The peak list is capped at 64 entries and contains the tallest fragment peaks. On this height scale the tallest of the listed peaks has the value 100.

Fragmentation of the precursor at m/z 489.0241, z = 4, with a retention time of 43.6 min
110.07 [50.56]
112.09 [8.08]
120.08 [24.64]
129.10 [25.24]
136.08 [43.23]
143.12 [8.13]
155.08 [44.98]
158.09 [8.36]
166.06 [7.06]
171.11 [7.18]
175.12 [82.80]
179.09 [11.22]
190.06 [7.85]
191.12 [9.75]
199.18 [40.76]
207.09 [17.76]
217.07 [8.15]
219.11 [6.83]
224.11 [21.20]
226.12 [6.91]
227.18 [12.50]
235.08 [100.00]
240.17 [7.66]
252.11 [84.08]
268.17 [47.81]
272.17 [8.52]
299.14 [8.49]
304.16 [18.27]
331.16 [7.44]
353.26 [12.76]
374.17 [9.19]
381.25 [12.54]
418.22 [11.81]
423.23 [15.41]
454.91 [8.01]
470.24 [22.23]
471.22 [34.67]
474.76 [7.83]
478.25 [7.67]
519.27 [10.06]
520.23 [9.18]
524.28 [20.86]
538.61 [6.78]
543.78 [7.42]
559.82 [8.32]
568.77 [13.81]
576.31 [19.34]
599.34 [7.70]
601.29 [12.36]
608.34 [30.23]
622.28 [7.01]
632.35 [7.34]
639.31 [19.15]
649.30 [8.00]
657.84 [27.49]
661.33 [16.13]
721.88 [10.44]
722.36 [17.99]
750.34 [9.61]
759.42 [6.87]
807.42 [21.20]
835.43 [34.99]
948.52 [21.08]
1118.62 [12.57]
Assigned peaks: 175.12 y(1), 304.16 y(2), 520.23 y(4), 543.78 y(9) 2+, 601.29 y(10) 2+, 657.84 y(11) 2+, 721.88 y(12) 2+, 807.42 y(14) 2+, 538.61 y(14) 3+, 576.31 y(15) 3+, 227.18 b(2), 158.09 y(1)-NH3, 252.11 y(4)-NH3 2+, 199.18 a(2), 112.09 immonium R-NH3
Likeliest peptide: LILGNKIDRPEAISEER
Reliability: 0.99
Elemental formula: C84H145N25O28
Error: -0.9 ppm
Bond coverage: 9 of 16
Protein: Small COPII coat GTPase SAR1B (SAR1B, Q9Y6B6)
Species: Homo sapiens
Precursor neutral mass: 1952.067 Da
Residues the ladder does not order: G4-N5, R9-I13, S14-E15

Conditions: Origin (species): Homo sapiens. The sample: material: liver tissue; method: LC-MS/MS, Q Exactive HF. Fragmentation | HCD.